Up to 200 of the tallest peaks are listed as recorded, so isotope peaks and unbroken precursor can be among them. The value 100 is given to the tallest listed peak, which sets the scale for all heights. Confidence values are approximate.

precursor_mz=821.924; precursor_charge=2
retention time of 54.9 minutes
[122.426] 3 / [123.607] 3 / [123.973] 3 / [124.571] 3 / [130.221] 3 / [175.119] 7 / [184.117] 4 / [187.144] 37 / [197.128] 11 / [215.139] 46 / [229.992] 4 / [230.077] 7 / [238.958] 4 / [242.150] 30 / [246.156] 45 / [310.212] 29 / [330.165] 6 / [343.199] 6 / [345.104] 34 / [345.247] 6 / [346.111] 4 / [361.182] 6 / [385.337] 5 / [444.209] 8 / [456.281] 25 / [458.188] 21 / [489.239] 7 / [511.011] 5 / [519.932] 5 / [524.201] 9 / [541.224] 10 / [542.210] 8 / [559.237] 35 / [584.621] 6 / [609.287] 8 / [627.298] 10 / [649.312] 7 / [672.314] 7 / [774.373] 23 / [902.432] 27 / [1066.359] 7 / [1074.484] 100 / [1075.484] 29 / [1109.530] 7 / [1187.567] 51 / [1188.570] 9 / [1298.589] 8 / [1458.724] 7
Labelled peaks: 175.12 (y1+), 187.14 (a2+), 197.13 (b2-H2O+), 215.14 (b2+), 242.15 (int LQ), 246.16 (y2+), 310.21 (b3-H2O+), 343.20 (int TLQ), 361.18 (y3+), 456.28 (b4+), 489.24 (y4+), 649.31 (y12-H2O++), 774.37 (y7+), 902.43 (y8+), 1074.48 (y10+), 1075.48 (y10+ 13C), 1187.57 (y11+), 1188.57 (y11+ 13C), 1298.59 (y12-NH3+)
ID: ITLQLGDQGEVQDAR
How sure: 0.99
Chemical formula: C68H115N21O26 | Theoretical neutral mass: 1641.8322 Da | Bonds covered: 9 of 14 | Source protein: Ni/Fe hydrogenase subunit alpha (THSYN_09530, A0A2K8U6F4) | Location: 19-33 | Neutral mass: 1641.833 Da

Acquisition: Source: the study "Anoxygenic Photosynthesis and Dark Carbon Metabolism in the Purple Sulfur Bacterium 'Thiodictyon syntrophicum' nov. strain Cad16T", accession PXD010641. Sample: Candidatus Thiodictyon syntrophicum str. Cad16. The proteins had been digested by trypsin. Measured on Q Exactive (HCD).